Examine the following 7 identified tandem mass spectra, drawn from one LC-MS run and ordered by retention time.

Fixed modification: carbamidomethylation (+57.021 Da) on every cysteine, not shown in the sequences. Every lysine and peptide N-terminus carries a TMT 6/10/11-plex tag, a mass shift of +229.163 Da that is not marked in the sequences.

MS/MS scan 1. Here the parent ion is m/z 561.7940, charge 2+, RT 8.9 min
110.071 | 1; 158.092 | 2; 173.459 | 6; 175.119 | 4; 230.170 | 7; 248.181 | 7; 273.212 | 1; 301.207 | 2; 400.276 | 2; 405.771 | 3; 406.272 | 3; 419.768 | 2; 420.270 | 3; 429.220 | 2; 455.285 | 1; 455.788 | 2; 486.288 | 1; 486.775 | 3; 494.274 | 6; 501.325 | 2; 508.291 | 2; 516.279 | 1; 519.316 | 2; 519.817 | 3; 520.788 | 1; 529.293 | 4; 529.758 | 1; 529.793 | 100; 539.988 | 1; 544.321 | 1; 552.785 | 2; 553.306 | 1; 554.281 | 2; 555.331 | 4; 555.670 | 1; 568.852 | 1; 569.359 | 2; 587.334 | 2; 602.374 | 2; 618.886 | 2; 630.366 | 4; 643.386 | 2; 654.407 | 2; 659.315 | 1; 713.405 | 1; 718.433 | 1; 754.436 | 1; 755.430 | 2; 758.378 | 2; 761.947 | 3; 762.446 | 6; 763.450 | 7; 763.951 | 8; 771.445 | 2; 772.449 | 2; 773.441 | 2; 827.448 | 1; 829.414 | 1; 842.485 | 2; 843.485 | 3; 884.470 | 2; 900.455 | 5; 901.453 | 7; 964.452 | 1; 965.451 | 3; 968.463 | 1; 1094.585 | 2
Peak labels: 529.793: parent-CH4SO^2, 230.170: tag ion, 175.119: y1, 630.366: b4, 301.207: b1, 884.470: b7-CH4SO, 400.276: b2, 758.378: y7-CH4SO, 602.374: a4, 429.220: y4-CH4SO, 158.092: y1-NH3, 501.325: b3, 552.785: parent-H2O^2, 827.448: b6-CH4SO, 273.212: a1, 713.405: b5-CH4SO, 659.315: y6-CH4SO
What it could be:
  AVTEM(+15.99)NGR (confidence 0.90)
Calculated monoisotopic mass: 1121.5702 Da
Cleavages seen: 5 of 7
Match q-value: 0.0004

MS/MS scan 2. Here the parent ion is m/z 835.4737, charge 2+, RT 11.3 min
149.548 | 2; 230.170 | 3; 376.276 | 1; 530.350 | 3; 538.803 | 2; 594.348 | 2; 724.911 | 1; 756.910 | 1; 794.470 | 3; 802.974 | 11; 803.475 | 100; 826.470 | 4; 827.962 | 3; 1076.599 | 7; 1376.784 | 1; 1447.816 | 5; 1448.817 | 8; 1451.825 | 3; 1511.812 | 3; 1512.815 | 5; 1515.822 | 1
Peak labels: 803.475: parent-CH4SO^2, 1076.599: b6, 826.470: parent-H2O^2, 230.170: tag ion, 530.350: y3-CH4SO, 594.348: y3, 538.803: b6^2, 376.276: y1
What it could be:
  GTSKEDAM(+15.99)K (confidence 0.90)
Calculated monoisotopic mass: 1668.9325 Da
Cleavages seen: 2 of 8
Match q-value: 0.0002

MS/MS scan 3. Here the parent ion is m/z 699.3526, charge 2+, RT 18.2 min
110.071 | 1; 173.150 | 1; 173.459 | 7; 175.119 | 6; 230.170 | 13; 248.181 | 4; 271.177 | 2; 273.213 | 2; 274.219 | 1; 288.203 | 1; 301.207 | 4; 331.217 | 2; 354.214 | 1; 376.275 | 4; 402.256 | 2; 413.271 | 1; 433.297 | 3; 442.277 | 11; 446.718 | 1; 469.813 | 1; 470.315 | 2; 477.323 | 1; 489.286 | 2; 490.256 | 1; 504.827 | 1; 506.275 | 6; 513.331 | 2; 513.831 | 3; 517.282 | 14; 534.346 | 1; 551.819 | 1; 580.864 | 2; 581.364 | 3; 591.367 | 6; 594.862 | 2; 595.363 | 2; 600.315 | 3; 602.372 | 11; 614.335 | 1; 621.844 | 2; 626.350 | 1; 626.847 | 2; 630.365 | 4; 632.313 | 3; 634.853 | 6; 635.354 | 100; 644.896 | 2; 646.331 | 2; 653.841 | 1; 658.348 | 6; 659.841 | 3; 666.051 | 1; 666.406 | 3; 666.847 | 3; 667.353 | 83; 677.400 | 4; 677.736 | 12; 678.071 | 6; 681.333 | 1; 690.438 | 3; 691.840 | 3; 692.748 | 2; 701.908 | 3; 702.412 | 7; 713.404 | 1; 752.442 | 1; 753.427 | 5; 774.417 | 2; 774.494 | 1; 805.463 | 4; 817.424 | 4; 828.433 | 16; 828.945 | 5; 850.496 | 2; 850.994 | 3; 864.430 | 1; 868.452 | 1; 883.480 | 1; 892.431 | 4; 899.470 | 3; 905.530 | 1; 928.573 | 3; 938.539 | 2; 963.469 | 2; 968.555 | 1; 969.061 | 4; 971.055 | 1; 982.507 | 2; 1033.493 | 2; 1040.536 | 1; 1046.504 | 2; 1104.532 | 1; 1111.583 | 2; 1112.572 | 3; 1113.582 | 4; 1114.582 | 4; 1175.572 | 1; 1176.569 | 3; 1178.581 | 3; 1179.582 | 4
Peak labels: 667.353: parent-CH4SO^2, 828.433: b6-CH4SO, 517.282: b3, 230.170: tag ion, 442.277: y4-CH4SO, 602.372: a4, 506.275: y4, 175.119: y1, 817.424: y7-CH4SO, 630.365: b4, 892.431: b6, 301.207: b1, 899.470: b7-CH4SO, 489.286: a3, 273.213: a1, 1033.493: y9-CH4SO, 1046.504: b8-CH4SO, 402.256: b2, 271.177: y2-NH3, 963.469: b7, 713.404: b5-CH4SO, 288.203: y2, 864.430: a6
What it could be:
  ATDIM(+15.99)DAM(+15.99)LR (confidence 0.90)
Calculated monoisotopic mass: 1396.6893 Da
Cleavages seen: 8 of 9
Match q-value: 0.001

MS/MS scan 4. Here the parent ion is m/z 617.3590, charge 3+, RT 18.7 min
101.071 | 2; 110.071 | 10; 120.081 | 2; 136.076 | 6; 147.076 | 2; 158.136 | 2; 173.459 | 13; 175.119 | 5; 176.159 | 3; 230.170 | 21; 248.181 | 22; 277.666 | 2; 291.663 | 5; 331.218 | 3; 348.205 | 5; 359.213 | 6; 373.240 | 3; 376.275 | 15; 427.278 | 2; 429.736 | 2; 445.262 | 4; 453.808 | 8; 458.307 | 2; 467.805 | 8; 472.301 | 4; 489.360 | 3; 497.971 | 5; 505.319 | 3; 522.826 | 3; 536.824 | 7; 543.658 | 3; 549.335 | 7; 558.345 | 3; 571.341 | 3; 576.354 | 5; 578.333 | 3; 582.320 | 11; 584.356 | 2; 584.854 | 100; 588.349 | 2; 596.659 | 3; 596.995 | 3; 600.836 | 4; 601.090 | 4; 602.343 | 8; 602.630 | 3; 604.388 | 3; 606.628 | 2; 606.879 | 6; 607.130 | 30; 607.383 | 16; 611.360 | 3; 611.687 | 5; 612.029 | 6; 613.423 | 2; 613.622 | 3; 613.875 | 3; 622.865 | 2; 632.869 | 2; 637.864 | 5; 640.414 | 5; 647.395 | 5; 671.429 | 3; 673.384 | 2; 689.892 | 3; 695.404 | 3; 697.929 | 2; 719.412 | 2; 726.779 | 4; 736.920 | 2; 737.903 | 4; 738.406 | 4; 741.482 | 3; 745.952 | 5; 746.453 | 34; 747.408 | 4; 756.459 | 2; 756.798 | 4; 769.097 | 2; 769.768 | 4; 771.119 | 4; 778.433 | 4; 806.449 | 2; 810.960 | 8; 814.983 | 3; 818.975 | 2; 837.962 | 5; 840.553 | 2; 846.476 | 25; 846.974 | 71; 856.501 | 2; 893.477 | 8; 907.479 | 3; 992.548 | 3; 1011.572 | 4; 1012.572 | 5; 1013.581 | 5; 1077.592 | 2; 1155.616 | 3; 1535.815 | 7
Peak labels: 230.170: tag ion, 376.275: y1, 602.343: b6^2, 536.824: b5^2, 359.213: b1, 647.395: y4, 576.354: y3, 611.687: parent-NH3^3, 637.864: b7^2, 472.301: b2, 778.433: y5, 738.406: b9^2 13C, 737.903: b9^2, 689.892: y8^2, 907.479: y6, 611.360: parent-H2O^3, 558.345: a3, 331.218: a1, 505.319: y2, 673.384: b8^2, 632.869: y7^2
What it could be:
  ELNKEMAAEK (confidence 0.90)
Calculated monoisotopic mass: 1849.0588 Da
Cleavages seen: 9 of 9
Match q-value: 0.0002

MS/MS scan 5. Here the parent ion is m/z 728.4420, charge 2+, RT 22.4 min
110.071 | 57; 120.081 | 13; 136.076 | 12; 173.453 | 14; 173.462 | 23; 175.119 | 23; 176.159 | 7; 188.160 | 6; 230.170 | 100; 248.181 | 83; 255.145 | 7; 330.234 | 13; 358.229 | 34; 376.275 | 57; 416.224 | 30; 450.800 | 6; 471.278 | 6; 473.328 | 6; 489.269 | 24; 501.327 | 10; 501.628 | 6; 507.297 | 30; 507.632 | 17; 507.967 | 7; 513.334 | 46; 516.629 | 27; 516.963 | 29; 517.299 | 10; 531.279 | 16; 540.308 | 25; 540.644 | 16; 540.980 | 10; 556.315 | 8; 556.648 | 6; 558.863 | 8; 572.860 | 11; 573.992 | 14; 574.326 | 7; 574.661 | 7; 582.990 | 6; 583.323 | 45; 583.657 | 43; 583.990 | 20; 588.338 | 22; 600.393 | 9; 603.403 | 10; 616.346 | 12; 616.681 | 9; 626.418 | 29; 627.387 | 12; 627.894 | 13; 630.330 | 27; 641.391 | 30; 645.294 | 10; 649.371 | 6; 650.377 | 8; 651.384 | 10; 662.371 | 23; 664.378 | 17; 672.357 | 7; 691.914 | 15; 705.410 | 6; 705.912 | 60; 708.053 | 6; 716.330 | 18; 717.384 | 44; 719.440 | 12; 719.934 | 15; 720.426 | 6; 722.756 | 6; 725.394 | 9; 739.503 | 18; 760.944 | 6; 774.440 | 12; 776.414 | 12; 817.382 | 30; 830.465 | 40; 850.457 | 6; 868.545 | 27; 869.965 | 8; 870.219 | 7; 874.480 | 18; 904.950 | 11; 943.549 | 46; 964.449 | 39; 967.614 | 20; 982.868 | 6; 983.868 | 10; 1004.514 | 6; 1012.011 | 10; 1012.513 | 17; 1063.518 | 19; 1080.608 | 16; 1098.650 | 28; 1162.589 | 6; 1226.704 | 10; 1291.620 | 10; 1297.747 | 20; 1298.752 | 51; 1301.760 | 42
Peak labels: 230.170: tag ion, 110.071: imm(H), 376.275: y1, 513.334: y2, 943.549: b6, 717.384: b4, 830.465: b5, 358.229: b1, 626.418: y3, 1098.650: y7, 868.545: y5, 489.269: b2, 588.338: b3, 967.614: y6, 739.503: y4, 1080.608: b7, 719.934: parent-NH3^2, 330.234: a1, 719.440: parent-H2O^2
What it could be:
  QMVEILHK (confidence 0.99)
Calculated monoisotopic mass: 1454.8685 Da
Cleavages seen: 7 of 7
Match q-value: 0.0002

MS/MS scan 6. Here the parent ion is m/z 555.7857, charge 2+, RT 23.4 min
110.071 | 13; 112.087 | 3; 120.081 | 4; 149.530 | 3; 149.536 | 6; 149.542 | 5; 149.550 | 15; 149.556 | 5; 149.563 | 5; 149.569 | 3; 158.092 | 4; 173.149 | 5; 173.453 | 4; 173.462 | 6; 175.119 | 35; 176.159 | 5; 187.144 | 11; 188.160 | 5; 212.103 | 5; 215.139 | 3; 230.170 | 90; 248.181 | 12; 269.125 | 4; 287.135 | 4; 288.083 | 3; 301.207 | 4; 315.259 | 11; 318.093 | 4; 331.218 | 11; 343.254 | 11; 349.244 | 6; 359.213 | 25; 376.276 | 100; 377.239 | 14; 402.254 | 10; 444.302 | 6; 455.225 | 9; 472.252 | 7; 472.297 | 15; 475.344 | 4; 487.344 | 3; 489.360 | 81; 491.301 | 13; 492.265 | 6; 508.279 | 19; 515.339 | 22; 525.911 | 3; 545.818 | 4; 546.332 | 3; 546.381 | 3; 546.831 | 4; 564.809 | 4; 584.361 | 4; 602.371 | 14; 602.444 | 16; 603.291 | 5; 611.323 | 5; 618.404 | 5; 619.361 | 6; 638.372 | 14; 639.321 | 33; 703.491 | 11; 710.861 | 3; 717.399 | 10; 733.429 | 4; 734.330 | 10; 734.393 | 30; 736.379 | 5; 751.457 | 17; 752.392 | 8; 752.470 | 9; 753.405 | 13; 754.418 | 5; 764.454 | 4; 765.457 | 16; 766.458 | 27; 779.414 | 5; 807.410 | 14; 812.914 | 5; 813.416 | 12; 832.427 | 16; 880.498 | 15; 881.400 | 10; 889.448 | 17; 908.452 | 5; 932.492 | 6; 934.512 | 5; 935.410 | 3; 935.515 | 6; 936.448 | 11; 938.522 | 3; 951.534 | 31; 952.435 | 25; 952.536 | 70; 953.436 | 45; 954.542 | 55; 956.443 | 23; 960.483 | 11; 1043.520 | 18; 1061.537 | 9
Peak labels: 230.170: tag ion, 175.119: y1, 639.321: b3, 508.279: b2, 807.410: b5, 377.239: b1, 936.448: b6, 734.330: y6, 455.225: y4-NH3, 472.252: y4, 349.244: a1, 779.414: a5, 611.323: a3, 908.452: a6, 736.379: b4, 603.291: y5, 287.135: y2-NH3, 120.081: imm(F), 158.092: y1-NH3, 112.087: imm(R-NH3)
What it could be:
  FMMPAER (confidence 0.90)
Calculated monoisotopic mass: 1109.5565 Da
Cleavages seen: 6 of 6
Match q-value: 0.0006

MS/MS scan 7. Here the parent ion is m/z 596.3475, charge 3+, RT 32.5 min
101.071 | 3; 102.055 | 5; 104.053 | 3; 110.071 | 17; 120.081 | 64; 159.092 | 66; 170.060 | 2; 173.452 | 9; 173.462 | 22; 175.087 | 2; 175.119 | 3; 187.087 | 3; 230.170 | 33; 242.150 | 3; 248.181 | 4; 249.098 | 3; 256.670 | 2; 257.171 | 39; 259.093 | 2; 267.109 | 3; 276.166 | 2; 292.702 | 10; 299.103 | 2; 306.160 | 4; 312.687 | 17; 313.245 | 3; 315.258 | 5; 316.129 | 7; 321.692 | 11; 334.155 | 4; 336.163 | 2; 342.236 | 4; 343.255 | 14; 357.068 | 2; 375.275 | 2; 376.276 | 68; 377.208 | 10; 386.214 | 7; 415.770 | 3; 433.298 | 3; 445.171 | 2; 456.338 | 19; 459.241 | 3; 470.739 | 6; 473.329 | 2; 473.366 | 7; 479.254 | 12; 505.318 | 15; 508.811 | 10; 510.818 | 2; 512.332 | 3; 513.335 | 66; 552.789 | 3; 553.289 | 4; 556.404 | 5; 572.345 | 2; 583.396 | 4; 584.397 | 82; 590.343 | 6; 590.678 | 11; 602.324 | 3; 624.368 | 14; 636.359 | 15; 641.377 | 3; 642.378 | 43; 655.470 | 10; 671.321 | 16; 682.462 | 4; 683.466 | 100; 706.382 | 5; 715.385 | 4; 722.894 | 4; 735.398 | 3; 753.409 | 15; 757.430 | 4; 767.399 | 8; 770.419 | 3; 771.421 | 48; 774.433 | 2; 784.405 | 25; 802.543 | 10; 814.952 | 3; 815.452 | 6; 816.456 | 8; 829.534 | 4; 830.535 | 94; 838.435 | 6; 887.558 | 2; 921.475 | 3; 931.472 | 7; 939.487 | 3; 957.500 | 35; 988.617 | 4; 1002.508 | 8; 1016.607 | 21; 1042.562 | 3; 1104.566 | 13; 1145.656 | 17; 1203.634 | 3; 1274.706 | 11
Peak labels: 683.466: b4, 830.535: b5, 584.397: b3, 376.276: y1, 159.092: imm(W), 513.335: y2, 120.081: imm(F), 771.421: y4, 642.378: y3, 257.171: y2^2, 957.500: y5, 230.170: tag ion, 1016.607: b6, 456.338: b2, 1145.656: b7, 312.687: y3-H2O^2, 110.071: imm(H), 753.409: y4-H2O, 343.255: b1, 624.368: y3-H2O, 1104.566: y6, 479.254: y5^2, 590.678: parent-H2O^3 13C, 1274.706: b8, 321.692: y3^2, 377.208: y4-H2O^2, 802.543: a5, 655.470: a4, 386.214: y4^2, 316.129: internal WE, 590.343: parent-H2O^3, 470.739: y5-NH3^2, 556.404: a3, 315.258: a1, 102.055: imm(E), 706.382: b9^2, 988.617: a6, 334.155: internal FW, 553.289: y6^2 13C, 306.160: internal FW-CO, 722.894: y9^2, 267.109: internal EH, 552.789: y6^2, 602.324: y7^2, 101.071: imm(Q), 249.098: internal EH-H2O, 939.487: y5-H2O, 242.150: internal LQ, 1203.634: y7, 259.093: internal EE, 445.171: internal WEE
What it could be:
  ILQVFWEEHK (confidence 0.99)
Calculated monoisotopic mass: 1786.0183 Da
Cleavages seen: 9 of 9
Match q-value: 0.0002

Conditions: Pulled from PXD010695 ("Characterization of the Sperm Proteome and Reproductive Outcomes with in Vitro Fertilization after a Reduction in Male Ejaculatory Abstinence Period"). The specimen is from Homo sapiens. Sperm proteins digested with trypsin; label-free LC-MS/MS proteomics and analysis of lysine modifications (trimethyl, butyryl, propionyl, malonyl). Conditions of this sample: material: sperm from semen; clinical group: normal. Digest: trypsin. Tandem mass spectra were obtained on Orbitrap Fusion by means of HCD fragmentation.